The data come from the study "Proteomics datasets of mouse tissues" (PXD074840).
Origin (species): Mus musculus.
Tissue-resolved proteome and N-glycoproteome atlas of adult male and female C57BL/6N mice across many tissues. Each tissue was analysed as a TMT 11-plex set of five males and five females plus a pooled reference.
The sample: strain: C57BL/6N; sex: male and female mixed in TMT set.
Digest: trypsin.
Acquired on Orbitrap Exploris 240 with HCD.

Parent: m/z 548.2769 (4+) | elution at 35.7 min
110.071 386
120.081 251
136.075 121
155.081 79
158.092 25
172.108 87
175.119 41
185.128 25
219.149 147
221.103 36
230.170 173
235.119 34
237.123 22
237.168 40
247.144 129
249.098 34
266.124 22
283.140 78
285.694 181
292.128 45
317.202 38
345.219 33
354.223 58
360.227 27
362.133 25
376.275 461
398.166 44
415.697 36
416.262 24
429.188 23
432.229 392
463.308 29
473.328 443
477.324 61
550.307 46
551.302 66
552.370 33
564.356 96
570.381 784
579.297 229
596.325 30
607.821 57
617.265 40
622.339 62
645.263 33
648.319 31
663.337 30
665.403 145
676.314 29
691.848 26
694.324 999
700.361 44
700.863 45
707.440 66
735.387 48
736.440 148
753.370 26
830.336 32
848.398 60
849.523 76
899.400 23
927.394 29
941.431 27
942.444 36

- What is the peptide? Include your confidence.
  (tmt)-SDFDPGQDTYQHPPK(tmt)
Probability correct: 99%

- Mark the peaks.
  imm. H at 110.07; imm. F at 120.08; imm. Y at 136.08; internal PG at 155.08; cleaved tag at 230.17; internal HP at 235.12; y2 2+ at 237.17; internal QH at 266.12; internal PGQ at 283.14; y3 2+ at 285.69; internal YQ at 292.13; b1 at 317.20; y4 2+ at 354.22; y1 at 376.28; internal DPGQ at 398.17; internal YQH at 429.19; b2 at 432.23; y2 at 473.33; y7 2+ at 550.31; a3 at 551.30; y3-H2O at 552.37; y3 at 570.38; b3 at 579.30; y8 2+ at 607.82; y9-NH3 2+ at 663.34; b4-H2O at 676.31; y10-NH3 2+ at 691.85; b4 at 694.32; y10 2+ at 700.36; y10 2+ 13C at 700.86; y4 at 707.44; b6 at 848.40; b14-NH3 2+ at 899.40

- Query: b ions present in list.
  b1, b2, b3, b4 and b6.

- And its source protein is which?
  Aconitate hydratase, mitochondrial (Aco2, Q99KI0), residues 535 to 549.

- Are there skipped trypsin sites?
  No.

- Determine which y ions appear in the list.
  y1, y2, y3, y4, y7, y8 and y10.